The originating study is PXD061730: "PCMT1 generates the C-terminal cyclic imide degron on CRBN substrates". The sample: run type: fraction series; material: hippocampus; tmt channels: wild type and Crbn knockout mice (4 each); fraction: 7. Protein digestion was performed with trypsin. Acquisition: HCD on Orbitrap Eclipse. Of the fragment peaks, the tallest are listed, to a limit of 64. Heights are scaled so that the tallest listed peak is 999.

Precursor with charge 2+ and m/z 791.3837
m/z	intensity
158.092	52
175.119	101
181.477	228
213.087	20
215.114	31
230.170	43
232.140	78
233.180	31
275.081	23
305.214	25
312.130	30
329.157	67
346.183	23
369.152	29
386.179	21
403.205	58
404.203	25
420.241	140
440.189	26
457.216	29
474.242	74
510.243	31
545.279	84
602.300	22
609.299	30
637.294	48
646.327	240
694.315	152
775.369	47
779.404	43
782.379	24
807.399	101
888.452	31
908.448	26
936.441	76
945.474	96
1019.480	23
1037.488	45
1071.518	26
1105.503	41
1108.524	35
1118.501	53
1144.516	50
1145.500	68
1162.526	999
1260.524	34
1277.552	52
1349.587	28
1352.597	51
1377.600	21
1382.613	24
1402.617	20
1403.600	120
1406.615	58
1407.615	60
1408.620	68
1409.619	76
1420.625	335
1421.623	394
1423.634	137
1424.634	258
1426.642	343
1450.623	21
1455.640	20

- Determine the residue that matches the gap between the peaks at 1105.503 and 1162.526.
  Observed 57.023, residue mass 57.021, matched to glycine (G).

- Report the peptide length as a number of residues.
  13 amino acid residues.

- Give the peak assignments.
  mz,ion
175.12,y1 +R
232.14,y2 +G
346.18,y3 +N
403.21,y4 +G
474.24,y5 +A
545.28,y6 +A
646.33,y7 +T
775.37,y8 +E
888.45,y9 +L
945.47,y10 +G
1105.50,y11 +C[+57.0215]
1162.53,y12 +G
420.24,b1 +[+304.2071]-D
637.29,b3 +GC[+57.0215]
694.32,b4 +G
807.40,b5 +L
936.44,b6 +E
1037.49,b7 +T
1108.52,b8 +A
158.09,y1-NH3
215.11,y2-NH3
329.16,y3-NH3
386.18,y4-NH3
457.22,y5-NH3
1144.52,y12-H2O
1145.50,y12-NH3
1019.48,b7-H2O
609.30,a3
779.40,a5
908.45,a6
782.38,prec-H2O++
275.08,internal-GC[+57.0215]G
305.21,intact tag

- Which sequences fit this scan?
  [+304.2071]-DGC[+57.0215]GLETAAGNGR (0.99)

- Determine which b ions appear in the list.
  b1, b3, b4, b5, b6, b7 and b8.

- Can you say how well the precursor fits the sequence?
  The expected m/z is 791.3842, making the error -0.6 ppm.